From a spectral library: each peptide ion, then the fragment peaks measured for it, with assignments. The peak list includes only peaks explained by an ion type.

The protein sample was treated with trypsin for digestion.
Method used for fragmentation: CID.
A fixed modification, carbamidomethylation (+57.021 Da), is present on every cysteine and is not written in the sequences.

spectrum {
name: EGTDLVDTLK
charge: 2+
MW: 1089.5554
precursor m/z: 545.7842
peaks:
- 74.060  6 <imm(T)>
- 84.045  37 <imm(E-H2O)>
- 130.087  7 <y1-NH3>
- 147.113  79 <y1>
- 260.194  22 <y2>
- 270.109  17 <b3-H2O>
- 361.247  22 <y3>
- 385.133  65 <b4-H2O>
- 452.751  26 <y8²⁺>
- 476.269  100 <y4>
- 536.772  13 <precursor-H2O²⁺>
- 575.337  61 <y5>
- 688.424  19 <y6>
- 786.432  7 <y7-NH3>
- 904.502  6 <y8>
}
ID confidence: 99%